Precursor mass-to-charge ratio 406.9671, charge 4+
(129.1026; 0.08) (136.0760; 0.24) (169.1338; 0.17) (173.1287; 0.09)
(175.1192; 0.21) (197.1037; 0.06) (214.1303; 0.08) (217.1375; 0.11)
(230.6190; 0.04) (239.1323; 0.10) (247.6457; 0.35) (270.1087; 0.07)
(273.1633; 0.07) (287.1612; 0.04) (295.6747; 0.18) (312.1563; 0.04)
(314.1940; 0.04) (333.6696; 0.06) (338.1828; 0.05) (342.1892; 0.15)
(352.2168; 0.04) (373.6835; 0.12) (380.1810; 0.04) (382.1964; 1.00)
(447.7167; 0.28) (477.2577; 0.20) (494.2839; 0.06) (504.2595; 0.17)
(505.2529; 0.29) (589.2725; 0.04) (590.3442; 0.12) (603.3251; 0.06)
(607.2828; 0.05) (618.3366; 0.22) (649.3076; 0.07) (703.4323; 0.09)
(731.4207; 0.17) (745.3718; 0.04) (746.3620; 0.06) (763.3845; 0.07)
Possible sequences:
#1 GRQYLLMPGDYRR (high, 99%)
Modified residues: none; Chemical formula: C71H113N23O19S; Monoisotopic mass: 1623.8304 Da; Precursor mass error: +5.5 ppm; Cleavages seen: 9 of 12; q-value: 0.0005; Species: Homo sapiens; Order not shown by the fragments: G1-R2, G9-D10, Y11-R12
Annotated peaks:
ion	m/z
imm. Y	136.0760
y1	175.1192
b2-NH3	197.1037
b2	214.1303
y3-NH3^2	239.1323
y3^2	247.6457
int PGD	270.1087
a3	314.1940
y5^2	333.6696
b3	342.1892
y6-NH3^2	373.6835
y6^2	382.1964
y7^2	447.7167
y3-NH3	477.2577
y3	494.2839
y8^2	504.2595
b4	505.2529
int PGDYR	589.2725
a5	590.3442
b5	618.3366
y5-NH3	649.3076
b6	731.4207
y6-H2O	745.3718
y6-NH3	746.3620
y6	763.3845

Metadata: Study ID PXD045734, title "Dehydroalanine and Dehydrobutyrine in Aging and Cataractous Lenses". The sample analysed here came from Homo sapiens. Conditions of this sample: material: lens fiber cells; extract: urea-insoluble fraction; lens region: outer nucleus. The peptides result from digestion with trypsin. The instrument in this experiment was Q Exactive; ions were fragmented by HCD.